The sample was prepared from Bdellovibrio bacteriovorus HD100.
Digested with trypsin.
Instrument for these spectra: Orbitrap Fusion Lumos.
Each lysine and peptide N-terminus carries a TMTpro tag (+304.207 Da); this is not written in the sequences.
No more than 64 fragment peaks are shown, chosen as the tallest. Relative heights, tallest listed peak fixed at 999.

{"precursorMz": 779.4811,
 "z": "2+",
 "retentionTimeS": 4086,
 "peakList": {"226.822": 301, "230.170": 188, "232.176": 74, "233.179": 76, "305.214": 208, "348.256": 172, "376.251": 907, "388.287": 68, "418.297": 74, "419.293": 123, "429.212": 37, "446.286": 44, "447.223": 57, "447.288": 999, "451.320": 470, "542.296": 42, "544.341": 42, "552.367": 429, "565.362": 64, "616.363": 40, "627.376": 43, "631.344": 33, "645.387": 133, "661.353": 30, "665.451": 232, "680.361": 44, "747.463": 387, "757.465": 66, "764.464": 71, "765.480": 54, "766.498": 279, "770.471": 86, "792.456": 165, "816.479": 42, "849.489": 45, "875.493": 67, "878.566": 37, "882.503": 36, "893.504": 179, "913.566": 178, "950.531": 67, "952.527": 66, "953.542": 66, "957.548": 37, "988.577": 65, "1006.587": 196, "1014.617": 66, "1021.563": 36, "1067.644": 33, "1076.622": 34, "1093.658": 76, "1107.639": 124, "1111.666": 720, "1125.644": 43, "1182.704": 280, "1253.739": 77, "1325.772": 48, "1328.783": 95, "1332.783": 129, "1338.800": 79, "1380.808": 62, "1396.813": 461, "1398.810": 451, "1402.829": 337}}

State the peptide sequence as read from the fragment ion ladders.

The 2+ precursor ion, m/z 779.4811, has neutral mass 1556.948 Da.

y ladder (C-terminus first), start = water + proton (19.018):
y1 451.320: +432.302 = K(+304.21)
y2 552.367: +101.047 = T
y3 665.451: +113.084 = L/I
y4 766.498: +101.047 = T
y5 913.566: +147.068 = F
y6 1014.617: +101.051 = T
y7 1111.666: +97.049 = P
y8 1182.704: +71.038 = A
Interval from the last y ion to the full peptide (MH+): 375.25 = A with the terminal +304.21

b ions in order from the N-terminus, measured from a proton (1.007):
b1 376.251: +375.244 = A with the terminal +304.21
b2 447.288: +71.037 = A
b3 544.341: +97.053 = P
b4 645.387: +101.046 = T
b5 792.456: +147.069 = F
b6 893.504: +101.048 = T
b7 1006.587: +113.083 = L/I
b8 1107.639: +101.052 = T
Step from the last b ion to MH+ less water: 432.31 = K(+304.21)

The match is the peptide AAPTFTLTK. Its calculated mass is 1556.942 Da. Caveat: nothing in these steps tells L from I.

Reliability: almost certain
Explained peaks: b2 447.288, b1 376.251, y7 1111.666, y1 451.320, y2 552.367, y8 1182.704, y4 766.498, y3 665.451, whole tag 305.214, b7 1006.587, b6 893.504, y5 913.566, a1 348.256, b5 792.456, b4 645.387, b8 1107.639, a2 419.293, prec-H2O²⁺ 770.471, y7-H2O 1093.658, a5 764.464, b6-H2O 875.493, y6 1014.617, b7-H2O 988.577, int PTFT 447.223, b4-H2O 627.376, b3 544.341, int PTFTLT 661.353